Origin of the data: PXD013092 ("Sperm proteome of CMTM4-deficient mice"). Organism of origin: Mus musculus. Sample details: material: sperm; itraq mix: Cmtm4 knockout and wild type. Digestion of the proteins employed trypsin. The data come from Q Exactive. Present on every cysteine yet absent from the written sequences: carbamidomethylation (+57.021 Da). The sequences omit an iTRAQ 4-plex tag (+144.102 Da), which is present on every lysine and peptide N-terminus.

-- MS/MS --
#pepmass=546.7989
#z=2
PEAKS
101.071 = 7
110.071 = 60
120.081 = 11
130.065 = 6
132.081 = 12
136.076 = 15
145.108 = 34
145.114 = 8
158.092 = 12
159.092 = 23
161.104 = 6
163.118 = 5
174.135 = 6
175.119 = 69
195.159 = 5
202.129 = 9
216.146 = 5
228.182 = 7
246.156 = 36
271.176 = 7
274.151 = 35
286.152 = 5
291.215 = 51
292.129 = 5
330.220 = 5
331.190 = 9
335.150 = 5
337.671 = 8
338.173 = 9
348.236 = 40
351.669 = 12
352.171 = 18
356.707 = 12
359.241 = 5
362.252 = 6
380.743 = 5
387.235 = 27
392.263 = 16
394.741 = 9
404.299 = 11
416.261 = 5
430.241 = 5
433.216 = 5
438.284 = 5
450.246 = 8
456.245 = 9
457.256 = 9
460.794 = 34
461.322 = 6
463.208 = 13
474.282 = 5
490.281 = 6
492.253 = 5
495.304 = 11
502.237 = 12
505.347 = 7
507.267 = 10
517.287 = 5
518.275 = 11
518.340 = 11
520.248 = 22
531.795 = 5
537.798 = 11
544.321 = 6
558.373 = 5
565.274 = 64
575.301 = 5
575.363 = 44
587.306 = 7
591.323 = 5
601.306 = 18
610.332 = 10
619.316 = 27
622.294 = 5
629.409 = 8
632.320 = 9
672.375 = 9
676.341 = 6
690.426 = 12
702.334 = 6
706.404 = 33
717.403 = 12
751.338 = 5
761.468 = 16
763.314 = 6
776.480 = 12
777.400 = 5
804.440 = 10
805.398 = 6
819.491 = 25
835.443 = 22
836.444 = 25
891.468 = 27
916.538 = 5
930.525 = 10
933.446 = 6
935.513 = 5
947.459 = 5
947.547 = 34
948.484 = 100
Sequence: GSSGSVWLR
Confidence: almost certain
Modifications: only the fixed ones; Molecular formula: C45[13C]3H77N14[15N]O14; Calculated mass: 1091.5845 Da; Mass error: -1.2 ppm; Matched intensity: 23%; Bonds covered: 8 of 8; Taxon: Mus musculus; Precursor neutral mass: 1091.583 Da; Order not shown by the fragments: none
Assignments: 145.108 tag ion, 158.092 y1-NH3, 159.092 imm. W, 174.135 a1, 175.119 y1, 202.129 b1, 271.176 y2-NH3, 433.216 b4, 457.256 y3-NH3, 474.282 y3, 492.253 a5, 502.237 b5-H2O, 520.248 b5, 537.798 prec-H2O++, 591.323 a6, 601.306 b6-H2O, 619.316 b6, 717.403 y6, 777.400 a7, 804.440 y7, 805.398 b7, 891.468 y8